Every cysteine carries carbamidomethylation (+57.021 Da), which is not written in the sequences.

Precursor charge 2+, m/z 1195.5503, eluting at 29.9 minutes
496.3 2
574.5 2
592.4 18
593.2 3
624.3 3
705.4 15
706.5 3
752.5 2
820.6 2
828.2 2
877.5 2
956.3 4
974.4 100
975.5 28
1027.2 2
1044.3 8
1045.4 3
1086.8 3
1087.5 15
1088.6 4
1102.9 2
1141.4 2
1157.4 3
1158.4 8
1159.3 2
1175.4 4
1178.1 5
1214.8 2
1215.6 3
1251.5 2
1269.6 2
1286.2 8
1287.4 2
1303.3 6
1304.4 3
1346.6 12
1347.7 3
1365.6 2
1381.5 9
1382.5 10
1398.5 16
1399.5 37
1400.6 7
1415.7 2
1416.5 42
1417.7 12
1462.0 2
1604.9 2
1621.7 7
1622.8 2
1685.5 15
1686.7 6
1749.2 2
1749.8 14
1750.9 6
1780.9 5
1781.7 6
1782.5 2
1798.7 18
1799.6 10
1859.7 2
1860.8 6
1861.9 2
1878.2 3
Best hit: GQNNVQGACDMGALPGDLPGYQK, 99%
Modified residues: only the fixed ones
Chemical formula: C99H156N30O35S2
Theoretical neutral mass: 2389.0791 Da
Backbone bonds with an ion: 10 of 22
Residues the ladder does not order: G1-Q6, G7-A8, C9-D10, G12-A13, P19-K23
Assigned peaks:
y5: 592.4
y5 13C: 593.2
b6-NH3: 624.3
y6: 705.4
y6 13C: 706.5
y7: 820.6
y8: 877.5
y9-H2O: 956.3
y9: 974.4
y9 13C: 975.5
b10-NH3: 1027.2
b10: 1044.3
b10 13C: 1045.4
y10: 1087.5
y10 13C: 1088.6
y11-NH3: 1141.4
b11-H2O: 1157.4
b11: 1175.4
y12: 1215.6
b13: 1303.3
b13 13C: 1304.4
y13: 1346.6
y13 13C: 1347.7
b14-H2O: 1398.5
b14-NH3: 1399.5
b14-NH3 13C: 1400.6
b14: 1416.5
b14 13C: 1417.7
y15: 1621.7
y15 13C: 1622.8
b17: 1685.5
b17 13C: 1686.7
y17: 1749.8
y17 13C: 1750.9
b18-NH3: 1781.7
b18: 1798.7
b18 13C: 1799.6
y18-H2O: 1859.7
y18-NH3: 1860.8
y18-NH3 13C: 1861.9

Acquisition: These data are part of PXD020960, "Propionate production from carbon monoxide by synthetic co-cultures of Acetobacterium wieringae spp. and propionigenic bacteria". The study covers Acetobacterium wieringae and Anaerotignum neopropionicum DSM 3847. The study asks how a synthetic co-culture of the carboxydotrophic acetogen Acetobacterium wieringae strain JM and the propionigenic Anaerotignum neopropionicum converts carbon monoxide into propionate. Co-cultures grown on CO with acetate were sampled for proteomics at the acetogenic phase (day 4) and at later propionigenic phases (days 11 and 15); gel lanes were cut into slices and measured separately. Recorded for this sample: strain: Acetobacterium wieringae strain JM + Anaerotignum neopropionicum DSM 3847; material: cell pellet; treatment: carbon monoxide with 20 mM acetate; medium: basal medium with 1 mM formate, 0.1 g/L yeast extract, 20 mM acetate, CO/N2/CO2 (50:30:20) headspace; time: day 4; extract: SDS lysate, in-gel trypsin digest; fraction: gel slice 1. Digestion of the proteins employed trypsin. Tandem mass spectra were obtained on LTQ Orbitrap by means of CID fragmentation. Expect fragment mass errors of up to 0.5 m/z.